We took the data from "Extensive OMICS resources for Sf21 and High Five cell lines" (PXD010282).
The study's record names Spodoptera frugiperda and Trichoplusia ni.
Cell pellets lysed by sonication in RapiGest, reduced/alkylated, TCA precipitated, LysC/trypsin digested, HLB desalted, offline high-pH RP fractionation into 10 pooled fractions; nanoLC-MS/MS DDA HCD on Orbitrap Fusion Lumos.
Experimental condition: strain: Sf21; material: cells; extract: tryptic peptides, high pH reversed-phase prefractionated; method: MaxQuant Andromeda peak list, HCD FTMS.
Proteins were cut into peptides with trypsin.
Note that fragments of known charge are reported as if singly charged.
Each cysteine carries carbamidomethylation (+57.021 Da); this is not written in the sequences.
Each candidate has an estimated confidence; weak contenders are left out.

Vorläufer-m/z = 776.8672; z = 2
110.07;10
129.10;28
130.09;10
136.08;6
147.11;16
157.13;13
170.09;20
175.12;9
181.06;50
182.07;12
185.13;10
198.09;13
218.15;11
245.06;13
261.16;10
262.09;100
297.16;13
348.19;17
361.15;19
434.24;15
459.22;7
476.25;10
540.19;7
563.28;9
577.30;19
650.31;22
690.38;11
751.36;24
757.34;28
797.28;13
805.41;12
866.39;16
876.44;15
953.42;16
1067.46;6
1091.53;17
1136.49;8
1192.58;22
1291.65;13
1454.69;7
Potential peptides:
1. NM(ox)VTSQADLTQSNK | 99%
Molecular formula: C61H105N19O26S | Monoisotopic mass: 1551.7199 Da | Error: -0.0 ppm | Explained intensity: 54% | Neutral mass: 1551.720 Da
Ion assignments:
110.07;10 [unknown]
129.10;28 [y1-H2O]
130.09;10 [y1-NH3]
136.08;6 [unknown]
147.11;16 [y1]
157.13;13 [unknown]
170.09;20 [unknown]
175.12;9 [unknown]
181.06;50 [unknown]
182.07;12 [unknown]
185.13;10 [unknown]
198.09;13 [b2-CH4SO]
218.15;11 [unknown]
245.06;13 [b2-NH3]
261.16;10 [y2]
262.09;100 [b2]
297.16;13 [b3-CH4SO]
348.19;17 [y3]
361.15;19 [b3]
434.24;15 [unknown]
459.22;7 [y4-NH3]
476.25;10 [y4]
540.19;7 [unknown]
563.28;9 [unknown]
577.30;19 [y5]
650.31;22 [unknown]
690.38;11 [y6]
751.36;24 [unknown]
757.34;28 [unknown]
797.28;13 [unknown]
805.41;12 [y7]
866.39;16 [unknown]
876.44;15 [y8]
953.42;16 [unknown]
1067.46;6 [unknown]
1091.53;17 [y10]
1136.49;8 [unknown]
1192.58;22 [y11]
1291.65;13 [y12]
1454.69;7 [unknown]